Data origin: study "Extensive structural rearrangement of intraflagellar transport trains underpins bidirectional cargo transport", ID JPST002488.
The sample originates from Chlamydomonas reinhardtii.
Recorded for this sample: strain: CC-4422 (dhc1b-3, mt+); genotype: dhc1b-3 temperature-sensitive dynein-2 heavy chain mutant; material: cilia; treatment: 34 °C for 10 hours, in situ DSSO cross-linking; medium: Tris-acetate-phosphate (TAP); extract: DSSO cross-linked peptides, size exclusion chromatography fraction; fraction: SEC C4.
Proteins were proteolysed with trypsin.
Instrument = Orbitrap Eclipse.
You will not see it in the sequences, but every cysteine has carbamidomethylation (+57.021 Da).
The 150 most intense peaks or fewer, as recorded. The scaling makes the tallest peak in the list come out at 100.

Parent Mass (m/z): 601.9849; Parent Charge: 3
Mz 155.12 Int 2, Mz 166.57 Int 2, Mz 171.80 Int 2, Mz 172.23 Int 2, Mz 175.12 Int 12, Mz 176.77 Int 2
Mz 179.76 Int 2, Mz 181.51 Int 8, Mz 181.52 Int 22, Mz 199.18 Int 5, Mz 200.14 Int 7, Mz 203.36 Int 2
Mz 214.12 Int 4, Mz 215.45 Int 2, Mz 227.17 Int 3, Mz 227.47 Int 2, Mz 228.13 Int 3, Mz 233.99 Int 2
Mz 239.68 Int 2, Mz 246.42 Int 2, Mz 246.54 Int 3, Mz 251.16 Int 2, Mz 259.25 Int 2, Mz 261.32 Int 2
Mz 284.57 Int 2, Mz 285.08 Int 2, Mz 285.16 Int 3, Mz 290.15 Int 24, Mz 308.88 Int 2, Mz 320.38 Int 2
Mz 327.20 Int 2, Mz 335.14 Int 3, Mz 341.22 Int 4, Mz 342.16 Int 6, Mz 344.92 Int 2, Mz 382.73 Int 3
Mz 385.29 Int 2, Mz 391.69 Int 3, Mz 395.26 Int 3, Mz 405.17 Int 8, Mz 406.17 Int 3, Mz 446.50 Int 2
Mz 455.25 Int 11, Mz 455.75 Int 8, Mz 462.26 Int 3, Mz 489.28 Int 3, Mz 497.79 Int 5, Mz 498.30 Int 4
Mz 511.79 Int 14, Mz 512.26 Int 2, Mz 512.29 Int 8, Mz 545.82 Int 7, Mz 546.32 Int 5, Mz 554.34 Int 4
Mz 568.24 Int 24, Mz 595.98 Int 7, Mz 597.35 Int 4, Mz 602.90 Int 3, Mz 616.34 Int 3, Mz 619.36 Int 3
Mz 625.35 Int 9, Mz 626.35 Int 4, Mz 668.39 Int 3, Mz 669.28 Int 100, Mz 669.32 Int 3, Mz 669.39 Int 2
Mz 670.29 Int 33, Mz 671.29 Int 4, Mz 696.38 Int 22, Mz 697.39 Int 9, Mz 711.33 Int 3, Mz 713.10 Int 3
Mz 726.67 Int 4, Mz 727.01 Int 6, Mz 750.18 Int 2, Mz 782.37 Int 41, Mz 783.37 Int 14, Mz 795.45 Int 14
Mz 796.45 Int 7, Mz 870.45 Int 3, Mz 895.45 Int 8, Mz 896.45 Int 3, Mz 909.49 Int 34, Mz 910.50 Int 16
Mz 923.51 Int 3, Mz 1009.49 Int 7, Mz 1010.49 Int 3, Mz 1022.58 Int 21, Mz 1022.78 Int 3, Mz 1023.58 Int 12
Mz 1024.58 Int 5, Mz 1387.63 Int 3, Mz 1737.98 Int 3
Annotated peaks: 175.12 y1 +R; 290.15 y2 +D; 405.17 y3 +D; 568.24 y4 +Y; 669.28 y5 +T; 335.14 y5++; 782.37 y6 +I; 391.69 y6++; 895.45 y7 +L; 1009.49 y8 +N; 342.16 b3 +FGH; 512.26 b5 +LG; 625.35 b6 +L; 696.38 b7 +A; 795.45 b8 +V; 909.49 b9 +N; 455.25 b9++; 1022.58 b10 +L; 511.79 b10++; 597.35 a6; 668.39 a7; 595.98 precursor-H2O+++; 199.18 int(LI-CO); 200.14 int(NL-CO); 214.12 int(VN); 227.17 int(LI); 228.13 int(NL); 285.16 int(AVN); 327.20 int(VNL); 341.22 int(NLI); 406.17 y3 13C; 455.75 b9++ 13C; 512.29 b10++ 13C; 626.35 b6 13C; 669.39 a7 13C; 670.29 y5 13C; 671.29 y5 13C2; 697.39 b7 13C; 783.37 y6 13C; 796.45 b8 13C; 896.45 y7 13C; 910.50 b9 13C; 1010.49 y8 13C; 1023.58 b10 13C; 1024.58 b10 13C2
Rank 1: FGHLGLAVNLITYDDR (near certain, 99%)
Calculated monoisotopic mass: 1802.9315 Da | Backbone bonds with an ion: 12 of 15 | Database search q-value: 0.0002 | Source protein: RNA helicase (CHLRE_04g223850v5, A8IT25) | Position in protein: 362-377